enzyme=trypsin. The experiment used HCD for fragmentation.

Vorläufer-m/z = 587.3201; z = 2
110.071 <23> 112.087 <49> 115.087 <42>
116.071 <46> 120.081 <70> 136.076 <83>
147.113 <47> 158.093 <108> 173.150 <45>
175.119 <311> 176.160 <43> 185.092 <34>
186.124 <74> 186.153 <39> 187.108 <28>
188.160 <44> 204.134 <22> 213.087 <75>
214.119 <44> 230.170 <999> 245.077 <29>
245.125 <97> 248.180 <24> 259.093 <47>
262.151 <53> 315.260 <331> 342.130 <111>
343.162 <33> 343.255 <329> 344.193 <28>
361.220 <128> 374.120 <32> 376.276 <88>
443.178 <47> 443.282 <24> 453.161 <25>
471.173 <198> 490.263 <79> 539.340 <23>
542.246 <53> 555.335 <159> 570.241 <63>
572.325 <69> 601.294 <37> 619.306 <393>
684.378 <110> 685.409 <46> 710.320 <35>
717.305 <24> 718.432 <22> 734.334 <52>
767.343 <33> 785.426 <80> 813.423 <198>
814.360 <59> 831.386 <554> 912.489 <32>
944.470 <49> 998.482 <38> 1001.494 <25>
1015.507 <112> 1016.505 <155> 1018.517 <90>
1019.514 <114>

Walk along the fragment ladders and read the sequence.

Converting the precursor at m/z 587.3201 (2+) to neutral mass gives 1172.626 Da.

y series, read from the C-terminus, starting from water plus a proton (19.018):
y1 175.119: +156.101 = R
y2 262.151: +87.032 = S
y3 361.220: +99.069 = V
y4 490.263: +129.043 = E
y5 619.306: +129.043 = E
y6 734.334: +115.028 = D
y7 831.386: +97.052 = P
Gap between the last y ion and the whole peptide (MH+): 342.25 = L/I with the terminal +229.16

Here is the b series, read from the N-terminus and starting from a proton (1.007):
b1 343.255: +342.248 = L/I with the terminal +229.16
b3 555.335: +212.080 = maybe D + P; order not shown
b4 684.378: +129.043 = E
b5 813.423: +129.045 = E
b6 912.489: +99.066 = V
Step from the final b ion to the whole peptide (MH+ - H2O): 243.13 = maybe R + S; order not shown

Peptide match [TMT6plex]-IPDEEVSR; calc. mass 1172.624 Da. These steps cannot tell L from I.

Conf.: secure, 99%
Ion assignments: R-NH3 immonium = 112.087, y_1-NH3 = 158.093, y_1 = 175.119, internal PD-CO = 185.092, internal VS = 187.108, internal PD = 213.087, intact tag = 230.170, internal DE = 245.077, y_2-NH3 = 245.125, internal EE = 259.093, y_2 = 262.151, a_1 = 315.260, internal PDE = 342.130, b_1 = 343.255, y_3-NH3 = 344.193, y_3 = 361.220, internal DEE = 374.120, internal PDEE = 471.173, y_4 = 490.263, b_3 = 555.335, internal PDEEV = 570.241, y_5-H2O = 601.294, y_5 = 619.306, b_4 = 684.378, y_6-NH3 = 717.305, y_6 = 734.334, a_5 = 785.426, b_5 = 813.423, y_7-NH3 = 814.360, y_7 = 831.386, b_6 = 912.489